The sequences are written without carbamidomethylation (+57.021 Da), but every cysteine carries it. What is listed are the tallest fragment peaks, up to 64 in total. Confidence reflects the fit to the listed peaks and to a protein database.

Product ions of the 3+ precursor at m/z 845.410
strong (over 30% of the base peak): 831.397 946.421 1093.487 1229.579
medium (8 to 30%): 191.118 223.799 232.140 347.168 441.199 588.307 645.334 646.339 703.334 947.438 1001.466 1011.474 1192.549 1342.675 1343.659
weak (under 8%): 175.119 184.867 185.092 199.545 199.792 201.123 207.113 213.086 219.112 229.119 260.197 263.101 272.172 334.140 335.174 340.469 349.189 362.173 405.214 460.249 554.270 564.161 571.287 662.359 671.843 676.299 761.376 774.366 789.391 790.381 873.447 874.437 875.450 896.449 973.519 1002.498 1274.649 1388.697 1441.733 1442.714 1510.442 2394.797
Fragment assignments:
175.119 → y1
185.092 → internal PD-CO
191.118 → a2
201.123 → internal DI-CO
213.086 → internal PD
219.112 → b2
229.119 → internal DI
232.140 → y2
263.101 → internal FD
334.140 → b3
347.168 → y3
362.173 → internal VFD
441.199 → internal PDID
460.249 → y4
571.287 → y5-NH3
588.307 → y5
671.843 → b12^2
676.299 → b6
703.334 → y6
774.366 → y7
789.391 → b7
831.397 → y8
946.421 → y9
1001.466 → b9
1093.487 → y10
1192.549 → y11
1229.579 → b11
1342.675 → b12
1441.733 → b13
Plausible peptides:
1. FADEGRIPDIDIVFDGADQIDGR (99%)
Monoisotopic mass: 2533.2085 Da
Explained intensity: 74%
Backbone bonds with an ion: 17 of 22
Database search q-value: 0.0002
From protein: Ribose 5-phosphate isomerase A (rpiA, A0A060HME7)
Location: 71-93
Organism: Nitrososphaera viennensis

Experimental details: The specimen is from Nitrososphaera viennensis EN76. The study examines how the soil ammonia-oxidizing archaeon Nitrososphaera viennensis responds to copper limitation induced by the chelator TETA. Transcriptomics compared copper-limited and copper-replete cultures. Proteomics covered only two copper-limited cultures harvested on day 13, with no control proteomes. Experimental condition: strain: EN76; material: cells; treatment: copper limitation (TETA chelator); time: 13 days; extract: TRIzol protein extract. Protein digestion was performed with trypsin. MS used: Q Exactive Plus. These are deconvoluted peaks, so an ion of higher charge, the precursor included, can appear at its 1+ m/z.